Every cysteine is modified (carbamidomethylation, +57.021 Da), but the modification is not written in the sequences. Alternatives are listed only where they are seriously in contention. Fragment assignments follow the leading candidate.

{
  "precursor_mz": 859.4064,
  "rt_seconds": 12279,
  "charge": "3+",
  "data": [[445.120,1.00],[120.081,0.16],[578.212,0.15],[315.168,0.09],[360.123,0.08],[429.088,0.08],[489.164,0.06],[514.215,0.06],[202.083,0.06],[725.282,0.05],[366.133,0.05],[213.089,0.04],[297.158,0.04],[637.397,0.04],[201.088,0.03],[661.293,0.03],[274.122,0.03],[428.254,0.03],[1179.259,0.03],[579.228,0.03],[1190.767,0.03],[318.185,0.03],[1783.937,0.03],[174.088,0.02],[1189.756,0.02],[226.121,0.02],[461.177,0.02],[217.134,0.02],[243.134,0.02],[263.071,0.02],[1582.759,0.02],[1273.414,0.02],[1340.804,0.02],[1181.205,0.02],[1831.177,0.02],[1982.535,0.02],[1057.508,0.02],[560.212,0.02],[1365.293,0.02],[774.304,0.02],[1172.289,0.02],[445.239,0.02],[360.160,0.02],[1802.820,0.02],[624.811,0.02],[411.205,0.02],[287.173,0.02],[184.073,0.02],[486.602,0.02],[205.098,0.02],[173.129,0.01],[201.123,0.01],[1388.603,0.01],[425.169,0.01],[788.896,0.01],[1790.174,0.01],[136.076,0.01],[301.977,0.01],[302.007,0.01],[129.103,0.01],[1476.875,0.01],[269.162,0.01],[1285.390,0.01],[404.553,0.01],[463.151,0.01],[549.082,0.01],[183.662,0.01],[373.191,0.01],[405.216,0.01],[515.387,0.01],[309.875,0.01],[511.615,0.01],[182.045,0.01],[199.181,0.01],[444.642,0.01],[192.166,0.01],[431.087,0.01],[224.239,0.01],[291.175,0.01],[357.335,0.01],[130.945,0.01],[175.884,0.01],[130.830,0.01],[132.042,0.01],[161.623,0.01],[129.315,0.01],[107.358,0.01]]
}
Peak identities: 120.081 Imm-F, 174.088 a2, 184.073 b2-H2O, 201.088 y2-H2O, 202.083 b2, 287.173 a3, 297.158 b3-H2O, 315.168 b3, 318.185 internal-GFL, 360.123 internal-PDM(ox), 366.133 y3, 405.216 internal-IFSG, 428.254 b4, 463.151 y4-H2O, 489.164 internal-PDM(ox)E, 514.215 y5-CH4SO, 578.212 y5, 725.282 y6
Suggested sequence: NSLLGMEGANSIFSGFLLFPDM(ox)EA
Certainty: 90%
Bond coverage: 6 of 23
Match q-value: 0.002
Protein match: Complement C1q subcomponent subunit B (C1QB, P02746)
Position in protein: 230-253
Order not fixed by the main ion series: N1-S2, G5-L18, P20-D21, M22-A24

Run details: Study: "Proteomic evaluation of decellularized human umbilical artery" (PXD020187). Material from Homo sapiens was analysed. Recorded for this sample: material: umbilical artery; treatment: native (not decellularized). Proteins were subjected to digestion with trypsin. Precursors were fragmented using HCD; instrument: LTQ.